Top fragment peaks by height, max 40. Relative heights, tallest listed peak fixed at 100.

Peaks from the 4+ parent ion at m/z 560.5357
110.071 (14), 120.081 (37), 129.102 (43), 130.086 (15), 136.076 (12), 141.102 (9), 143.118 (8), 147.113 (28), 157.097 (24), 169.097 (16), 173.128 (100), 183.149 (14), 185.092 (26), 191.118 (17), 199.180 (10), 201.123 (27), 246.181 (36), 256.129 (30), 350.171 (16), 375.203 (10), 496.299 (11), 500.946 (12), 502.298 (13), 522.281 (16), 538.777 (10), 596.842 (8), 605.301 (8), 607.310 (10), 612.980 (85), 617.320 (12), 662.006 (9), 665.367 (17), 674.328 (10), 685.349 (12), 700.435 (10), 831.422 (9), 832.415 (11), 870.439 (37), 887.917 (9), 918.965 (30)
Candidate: SPAFPGELAHLC[+57.0215]KDVDGLGQK [fairly confident]
PTMs: carbamidomethylation on C12
Chemical formula: C98H155N27O31S
Calculated monoisotopic mass: 2238.1103 Da
Intensity explained: 56%
Observed mass: 2238.114 Da
Residues whose order the peaks leave open: P5-A9, H10-K13, D14-V15, G17-Q20
Annotated peaks: 147.11 = y1; 502.30 = y5; 617.32 = y6; 831.42 = y8; 685.35 = y12 2+; 918.97 = y17 2+; 612.98 = y17 3+; 662.01 = y18 3+; 538.78 = y20 4+; 185.09 = b2; 256.13 = b3; 870.44 = b9; 129.10 = y1-H2O; 130.09 = y1-NH3; 157.10 = a2; 141.10 = int PA-CO; 169.10 = int PA; 605.30 = int PGELAH; 110.07 = imm(H); 120.08 = imm(F)

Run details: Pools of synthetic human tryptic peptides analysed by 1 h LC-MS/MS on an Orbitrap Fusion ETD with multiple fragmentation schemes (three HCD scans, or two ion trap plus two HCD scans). Dissociation method: HCD. The sample consists of synthetic peptides.